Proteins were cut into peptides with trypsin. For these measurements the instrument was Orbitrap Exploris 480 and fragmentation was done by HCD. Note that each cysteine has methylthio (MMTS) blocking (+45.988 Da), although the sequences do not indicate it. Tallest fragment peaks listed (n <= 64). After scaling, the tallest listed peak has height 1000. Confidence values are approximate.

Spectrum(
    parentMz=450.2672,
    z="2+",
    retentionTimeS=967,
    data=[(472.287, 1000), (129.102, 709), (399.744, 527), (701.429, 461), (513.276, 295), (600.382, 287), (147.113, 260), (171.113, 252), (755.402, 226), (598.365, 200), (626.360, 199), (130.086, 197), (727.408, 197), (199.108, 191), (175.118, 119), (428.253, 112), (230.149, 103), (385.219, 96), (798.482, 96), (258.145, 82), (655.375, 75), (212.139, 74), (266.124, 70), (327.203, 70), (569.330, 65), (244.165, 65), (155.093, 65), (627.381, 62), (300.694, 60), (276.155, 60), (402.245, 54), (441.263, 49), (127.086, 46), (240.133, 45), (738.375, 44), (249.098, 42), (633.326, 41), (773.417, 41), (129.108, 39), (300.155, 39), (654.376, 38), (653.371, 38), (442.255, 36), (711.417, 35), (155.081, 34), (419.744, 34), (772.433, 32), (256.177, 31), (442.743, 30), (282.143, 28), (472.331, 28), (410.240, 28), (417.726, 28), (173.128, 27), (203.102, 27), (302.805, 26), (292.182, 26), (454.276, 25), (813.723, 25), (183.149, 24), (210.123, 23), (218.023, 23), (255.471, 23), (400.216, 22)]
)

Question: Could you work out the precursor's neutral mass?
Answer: By the relation M = (m/z − 1.00728) × 2, M is 898.520 Da.

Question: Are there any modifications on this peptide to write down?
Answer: No.

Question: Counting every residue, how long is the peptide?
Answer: Length: 8 residues.

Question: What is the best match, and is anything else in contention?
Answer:
1) TPTKPLSR (high)

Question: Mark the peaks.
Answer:
  171.11 a2
  175.12 y1
  199.11 b2
  212.14 internal-TK-H2O
  230.15 internal-TK
  282.14 b3-H2O
  292.18 y5-NH3++
  300.16 b3
  300.69 y5++
  327.20 internal-PTK
  399.74 y7++
  410.24 b4-H2O
  428.25 b4
  441.26 precursor-H2O++
  454.28 y4-H2O
  472.29 y4
  600.38 y5
  701.43 y6
  798.48 y7
Probable second peptide in the scan: RVEQLEK/2 at m/z 451.26, with y1 147.11, b2 256.18, y2 276.16, b3 385.22, b4 513.28, b5 626.36, b6 755.40